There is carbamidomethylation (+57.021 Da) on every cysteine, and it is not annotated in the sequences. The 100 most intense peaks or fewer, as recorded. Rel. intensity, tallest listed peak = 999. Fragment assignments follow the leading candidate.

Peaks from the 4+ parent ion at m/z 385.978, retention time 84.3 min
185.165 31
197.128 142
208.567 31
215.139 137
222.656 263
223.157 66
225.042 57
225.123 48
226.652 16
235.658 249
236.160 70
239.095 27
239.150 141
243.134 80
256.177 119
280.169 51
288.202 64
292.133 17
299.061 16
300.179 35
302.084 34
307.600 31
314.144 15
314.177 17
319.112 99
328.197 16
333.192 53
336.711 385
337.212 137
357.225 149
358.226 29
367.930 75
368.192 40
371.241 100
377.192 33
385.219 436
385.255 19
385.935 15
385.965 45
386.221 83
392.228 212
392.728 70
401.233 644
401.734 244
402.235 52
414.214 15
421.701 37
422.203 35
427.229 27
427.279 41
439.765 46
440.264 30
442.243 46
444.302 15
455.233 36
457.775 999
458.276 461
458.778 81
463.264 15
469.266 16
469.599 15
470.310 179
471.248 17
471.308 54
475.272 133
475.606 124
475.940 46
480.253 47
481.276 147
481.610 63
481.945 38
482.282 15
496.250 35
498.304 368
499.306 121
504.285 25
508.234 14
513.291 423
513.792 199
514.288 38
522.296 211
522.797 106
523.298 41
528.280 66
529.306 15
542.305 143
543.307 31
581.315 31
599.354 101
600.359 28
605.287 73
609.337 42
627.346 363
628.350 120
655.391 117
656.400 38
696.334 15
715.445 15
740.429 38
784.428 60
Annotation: 288.202 is y2 +LR | 444.302 is y3 +R | 222.656 is y3^2+ | 280.169 is y4^2+ +D | 336.711 is y5^2+ +L | 401.233 is y6^2+ +E | 457.775 is y7^2+ +L | 522.296 is y8^2+ +E | 481.276 is y11^3+ +REL | 256.177 is b2 +VR | 498.304 is b4 +EL | 627.346 is b5 +E | 314.177 is b5^2+ | 740.429 is b6 +L | 427.279 is y3-NH3 | 542.305 is y4-NH3 | 655.391 is y5-NH3 | 328.197 is y5-NH3^2+ | 784.428 is y6-NH3 | 392.228 is y6-H2O^2+ | 513.291 is y8-H2O^2+ | 239.150 is b2-NH3 | 368.192 is b3-NH3 | 609.337 is b5-H2O | 357.225 is a3 | 470.310 is a4 | 599.354 is a5 | 215.139 is int. EL-CO | 225.123 is int. EL-H2O | 243.134 is int. EL | 385.219 is int. LDR | 471.248 is int. LELD | 528.280 is int. RELE | 223.157 is y3^2+ 13C | 337.212 is y5^2+ 13C | 358.226 is a3 13C | 392.728 is y6-H2O^2+ 13C | 401.734 is y6^2+ 13C | 402.235 is y6^2+ 13C2 | 458.276 is y7^2+ 13C | 458.778 is y7^2+ 13C2 | 481.610 is y11^3+ 13C | 481.945 is y11^3+ 13C2 | 482.282 is y11^3+ 13C3 | 499.306 is b4 13C | 513.792 is y8-H2O^2+ 13C | 522.797 is y8^2+ 13C | 523.298 is y8^2+ 13C2 | 543.307 is y4-NH3 13C | 600.359 is a5 13C | 628.350 is b5 13C | 656.400 is y5-NH3 13C
Proposed sequence: VRELELELDRLR (confidence 0.99)
Mods: none | Explained intensity: 78% | Bond coverage: 9 of 11 | Precursor neutral mass: 1539.883 Da | Stretches of unproven order: E3-L4, L11-R12

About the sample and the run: Source organism: Homo sapiens. The sample: run type: fraction series; material: cell lysate tryptic digest; method: 2D SCX-RP UHPLC-MS/MS, long gradients; fraction: SCX 100 mM salt step. The sample was digested using trypsin. Tandem mass spectra were obtained by HCD.